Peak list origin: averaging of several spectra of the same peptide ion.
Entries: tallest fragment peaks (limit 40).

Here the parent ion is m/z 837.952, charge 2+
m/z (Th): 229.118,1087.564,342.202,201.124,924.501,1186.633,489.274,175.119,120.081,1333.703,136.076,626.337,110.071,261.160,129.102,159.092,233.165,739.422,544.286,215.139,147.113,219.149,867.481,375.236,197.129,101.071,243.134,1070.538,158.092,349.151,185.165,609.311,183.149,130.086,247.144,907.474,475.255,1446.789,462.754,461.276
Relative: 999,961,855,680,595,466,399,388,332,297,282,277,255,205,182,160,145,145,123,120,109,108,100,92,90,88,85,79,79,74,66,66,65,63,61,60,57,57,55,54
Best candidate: DILFVYGQIHNTVR - 99%
PTMs: none | Elemental formula: C77H119N21O21 | Monoisotopic mass: 1673.8889 Da | Backbone bonds with an ion: 11 of 13 | Source protein: Pyrimidine/purine nucleotide 5'-monophosphate nucleosidase (ppnN, P0ADR8) | Residues: 103-116 | Species: Escherichia coli
Peak labels: 229.118 (b2); 1087.564 (y9); 342.202 (b3); 201.124 (a2); 924.501 (y8); 1186.633 (b10); 489.274 (b4); 175.119 (y1); 120.081 (immonium F); 1333.703 (y11); 136.076 (immonium Y); 626.337 (y5); 110.071 (immonium H); 261.160 (int(LF)); 233.165 (int(LF-CO)); 739.422 (y6); 544.286 (y9++); 219.149 (int(FV-CO)); 867.481 (y7); 375.236 (y3); 101.071 (immonium Q); 1070.538 (y9-NH3); 158.092 (y1-NH3); 349.151 (int(YGQ)); 609.311 (y5-NH3); 247.144 (int(FV)); 907.474 (y8-NH3); 1446.789 (y12); 462.754 (y8++); 461.276 (a4)

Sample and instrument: The biological source of the sample is Escherichia coli. Fragmentation mode: HCD.